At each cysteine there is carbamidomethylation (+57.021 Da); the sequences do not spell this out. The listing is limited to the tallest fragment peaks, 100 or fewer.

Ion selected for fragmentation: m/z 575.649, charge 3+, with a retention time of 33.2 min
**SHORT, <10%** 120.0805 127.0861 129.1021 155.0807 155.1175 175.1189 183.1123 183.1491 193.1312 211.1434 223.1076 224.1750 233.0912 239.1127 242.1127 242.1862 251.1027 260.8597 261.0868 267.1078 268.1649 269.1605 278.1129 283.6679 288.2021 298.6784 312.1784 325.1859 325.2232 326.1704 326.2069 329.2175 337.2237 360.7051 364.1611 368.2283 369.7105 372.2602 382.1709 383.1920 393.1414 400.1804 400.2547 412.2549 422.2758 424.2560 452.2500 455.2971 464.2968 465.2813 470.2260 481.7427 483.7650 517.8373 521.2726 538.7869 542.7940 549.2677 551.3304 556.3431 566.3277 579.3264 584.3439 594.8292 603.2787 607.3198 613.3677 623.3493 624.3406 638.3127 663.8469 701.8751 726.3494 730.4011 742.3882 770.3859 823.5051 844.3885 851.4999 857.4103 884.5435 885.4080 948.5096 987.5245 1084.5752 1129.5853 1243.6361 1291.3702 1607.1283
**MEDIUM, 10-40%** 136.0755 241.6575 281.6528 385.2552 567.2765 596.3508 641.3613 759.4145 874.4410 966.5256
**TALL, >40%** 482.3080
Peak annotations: 482.3080 -> y4; 641.3613 -> b7; 136.0755 -> Imm-Y; 596.3508 -> y5; 966.5256 -> b10; 874.4410 -> y7; 759.4145 -> y6; 241.6575 -> y4++; 567.2765 -> internal-PSGPLD; 385.2552 -> y3; 400.2547 -> b4; 987.5245 -> y8; 326.1704 -> internal-PLD; 465.2813 -> y4-NH3; 175.1189 -> y1; 383.1920 -> internal-GPLD; 851.4999 -> b9; 623.3493 -> b7-H2O; 372.2602 -> a4; 369.7105 -> b8++; 183.1491 -> internal-PL-CO; 278.1129 -> internal-YN; 584.3439 -> b6; 452.2500 -> internal-PSGPL; 464.2968 -> y4-H2O; 211.1434 -> internal-PL; 1129.5853 -> b11; 613.3677 -> a7; 312.1784 -> b7-H2O++; 579.3264 -> y5-NH3; 1243.6361 -> b12; 283.6679 -> b6-H2O++; 566.3277 -> b6-H2O; 542.7940 -> y9++; 242.1862 -> b2; 329.2175 -> b3; 155.0807 -> internal-GP; 242.1127 -> internal-PSG; 857.4103 -> y7-NH3; 624.3406 -> b7-NH3; 823.5051 -> a9; 948.5096 -> b10-H2O; 268.1649 -> internal-GPL; 193.1312 -> y3++; 483.7650 -> b10++; 360.7051 -> b8-H2O++; 368.2283 -> y3-NH3; 603.2787 -> internal-PLDYN; 127.0861 -> internal-GP-CO; 298.6784 -> y5++; 224.1750 -> b2-H2O; 1084.5752 -> y9; 393.1414 -> internal-DYN; 288.2021 -> y2; 556.3431 -> a6
Rank 1: KISAPSGPLDYNPPLR (confidence 99%)
Matched intensity: 82%
Cleavages seen: 13 of 15
Precursor neutral mass: 1723.925 Da

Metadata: The enzyme used for digestion was trypsin. The mass spectrometer used for acquisition was Orbitrap Fusion.